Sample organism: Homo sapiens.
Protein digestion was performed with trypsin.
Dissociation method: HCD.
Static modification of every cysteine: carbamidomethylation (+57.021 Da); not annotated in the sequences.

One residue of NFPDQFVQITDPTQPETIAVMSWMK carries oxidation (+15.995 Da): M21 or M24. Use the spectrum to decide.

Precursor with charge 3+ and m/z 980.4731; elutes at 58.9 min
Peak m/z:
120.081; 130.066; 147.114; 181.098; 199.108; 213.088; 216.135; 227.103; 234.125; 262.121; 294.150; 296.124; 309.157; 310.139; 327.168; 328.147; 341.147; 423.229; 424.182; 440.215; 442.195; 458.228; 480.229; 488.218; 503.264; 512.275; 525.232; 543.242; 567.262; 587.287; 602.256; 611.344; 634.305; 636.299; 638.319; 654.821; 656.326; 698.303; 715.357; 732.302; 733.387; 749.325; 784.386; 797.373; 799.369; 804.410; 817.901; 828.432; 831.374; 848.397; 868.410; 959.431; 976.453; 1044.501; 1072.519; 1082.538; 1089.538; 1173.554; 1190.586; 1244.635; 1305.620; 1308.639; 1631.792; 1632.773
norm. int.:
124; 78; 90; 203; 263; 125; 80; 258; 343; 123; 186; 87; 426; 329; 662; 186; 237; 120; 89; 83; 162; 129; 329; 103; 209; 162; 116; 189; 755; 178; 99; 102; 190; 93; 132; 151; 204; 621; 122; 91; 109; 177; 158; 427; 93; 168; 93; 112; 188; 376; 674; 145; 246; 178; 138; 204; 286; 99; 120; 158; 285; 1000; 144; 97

The fragment evidence, y2 at 294.150, y3 at 480.229 and y4 at 567.262, agrees with M24 but not with M21. Localized to M24: NFPDQFVQITDPTQPETIAVMSWM(ox)K.

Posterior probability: 0.99
Interpreted peaks: 1308.639: y11, 567.262: y4, 868.410: y7, 327.168: PTQ internal, 698.303: y5, 797.373: y6, 309.157: PTQ-18 internal, 848.397: b7, 234.125: a2, 480.229: y3, 1089.538: b9, 1305.620: b11, 199.108: PT internal, 227.103: PE internal, 976.453: b8, 341.147: y5-17^2, 503.264: y4-64, 1082.538: y9, 181.098: PT-18 internal, 634.305: y5-64, 831.374: b7-17, 294.150: y2, 587.287: PDQFV internal, 749.325: b6, 804.410: y7-64, 442.195: DPTQ internal, 512.275: PETIA internal, 1244.635: y11-64, 654.821: y11^2, 959.431: b8-17, 1631.792: b14, 1072.519: b9-17, 458.228: QITD internal, 213.088: PD internal, 120.081: F immonium, 262.121: b2, 1190.586: b10, 488.218: FPDQ internal, 611.344: PETIAV internal, 602.256: b5, 1173.554: b10-17, 817.901: y14^2, 732.302: b6-17, 147.114: y1